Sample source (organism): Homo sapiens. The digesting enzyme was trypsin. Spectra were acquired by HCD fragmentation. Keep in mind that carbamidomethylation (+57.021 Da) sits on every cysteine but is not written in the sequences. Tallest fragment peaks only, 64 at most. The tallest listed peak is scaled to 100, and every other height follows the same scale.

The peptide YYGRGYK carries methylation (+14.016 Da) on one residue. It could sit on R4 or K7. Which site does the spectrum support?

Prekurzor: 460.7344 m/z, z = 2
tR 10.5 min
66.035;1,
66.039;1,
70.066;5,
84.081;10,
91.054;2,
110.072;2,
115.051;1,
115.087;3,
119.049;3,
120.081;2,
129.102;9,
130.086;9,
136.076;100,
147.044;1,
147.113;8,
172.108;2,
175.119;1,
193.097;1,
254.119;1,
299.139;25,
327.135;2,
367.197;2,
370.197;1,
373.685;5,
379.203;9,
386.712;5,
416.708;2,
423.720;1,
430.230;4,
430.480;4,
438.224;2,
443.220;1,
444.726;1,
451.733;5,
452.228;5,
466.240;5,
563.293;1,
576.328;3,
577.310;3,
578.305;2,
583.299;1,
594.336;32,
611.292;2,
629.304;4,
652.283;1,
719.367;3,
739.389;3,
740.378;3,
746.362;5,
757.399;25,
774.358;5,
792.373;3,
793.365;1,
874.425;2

The modified residue is R4: YYGR[Methyl]GYK. It is R4, and not K7, that fits y1 at 147.113, b5 at 611.292 and b6 at 774.358.

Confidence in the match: near certain
Identified fragments:
- imm. Y, 136.08
- y5, 594.34
- a2, 299.14
- y6, 757.40
- imm. K-17, 84.08
- y6^2, 379.20
- y1-17, 130.09
- y1-18, 129.10
- y1, 147.11
- a6, 746.36
- precursor-18^2, 451.73
- b6, 774.36
- y6-17, 740.38
- y5-17, 577.31
- b5, 611.29
- b2, 327.14
- y3, 367.20
- a5, 583.30